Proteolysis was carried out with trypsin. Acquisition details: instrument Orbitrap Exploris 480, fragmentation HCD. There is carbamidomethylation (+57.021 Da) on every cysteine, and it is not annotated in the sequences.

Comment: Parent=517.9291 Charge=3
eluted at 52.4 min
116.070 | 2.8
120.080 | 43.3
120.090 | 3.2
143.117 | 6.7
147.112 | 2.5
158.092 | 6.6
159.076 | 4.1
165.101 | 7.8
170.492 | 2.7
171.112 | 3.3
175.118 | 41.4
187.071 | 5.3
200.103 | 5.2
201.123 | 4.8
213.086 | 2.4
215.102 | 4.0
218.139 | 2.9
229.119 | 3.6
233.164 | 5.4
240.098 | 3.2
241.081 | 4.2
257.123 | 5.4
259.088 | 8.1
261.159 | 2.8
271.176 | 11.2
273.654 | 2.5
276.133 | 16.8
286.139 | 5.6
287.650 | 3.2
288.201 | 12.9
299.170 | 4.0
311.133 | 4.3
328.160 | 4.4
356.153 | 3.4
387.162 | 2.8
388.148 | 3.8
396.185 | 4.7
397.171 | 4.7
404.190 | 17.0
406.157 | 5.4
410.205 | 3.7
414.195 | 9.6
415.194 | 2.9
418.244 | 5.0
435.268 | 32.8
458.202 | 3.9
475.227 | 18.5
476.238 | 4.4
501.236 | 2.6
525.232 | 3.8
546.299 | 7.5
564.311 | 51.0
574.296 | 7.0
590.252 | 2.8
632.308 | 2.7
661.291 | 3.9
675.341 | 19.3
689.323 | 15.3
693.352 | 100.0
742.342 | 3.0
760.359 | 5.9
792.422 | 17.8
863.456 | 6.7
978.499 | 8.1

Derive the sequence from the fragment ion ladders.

For the precursor at m/z 517.9291 in charge state 3+, the neutral mass is 1550.765 Da.

From the C-terminus, the y series, with water plus one proton (19.018) as its origin:
y1 175.118: +156.100 = R
y2 288.201: +113.083 = L/I
y3 435.268: +147.067 = F
y4 564.311: +129.043 = E
y5 693.352: +129.041 = E
y6 792.422: +99.070 = V
y7 863.456: +71.034 = A
Final y -> MH+: 688.32 = a gap, left open

b ladder, read from the N-terminal end, beginning with a proton (1.007):
b2 276.133: +275.126 = maybe F + Q, or K + M(+15.99); order not shown
b3 404.190: +128.057 = Q
b4 475.227: +71.037 = A
b5 574.296: +99.069 = V
b6 689.323: +115.027 = D
b7 760.359: +71.036 = A

So far the sequence reads [275.126 Da]QAVDAVEEFLR, with masses in place of the unread parts. Mass does not tell L from I, so L stands for either.

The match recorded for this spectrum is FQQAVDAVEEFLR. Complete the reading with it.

FQ weighs 275.127, for the gap of 275.126.
Its calculated mass is 1550.773 Da, and the precursor gives 1550.765.

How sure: near certain, 99%
Explained peaks: 175.118: y1, 288.201: y2, 435.268: y3, 218.139: y3++, 564.311: y4, 693.352: y5, 792.422: y6, 863.456: y7, 276.133: b2, 404.190: b3, 475.227: b4, 574.296: b5, 689.323: b6, 760.359: b7, 158.092: y1-NH3, 271.176: y2-NH3, 418.244: y3-NH3, 546.299: y4-H2O, 273.654: y4-H2O++, 675.341: y5-H2O, 387.162: b3-NH3, 458.202: b4-NH3, 742.342: b7-H2O, 143.117: int(AV-CO), 159.076: int(DA-CO), 171.112: int(AV), 187.071: int(DA), 200.103: int(QA), 201.123: int(VE-CO), 215.102: int(VD), 229.119: int(VE), 233.164: int(FL-CO), 257.123: int(QQ), 261.159: int(FL), 286.139: int(AVD), 299.170: int(QAV), 328.160: int(QQA), 388.148: int(EEF-H2O), 406.157: int(EEF), 414.195: int(QAVD), 120.080: imm(F)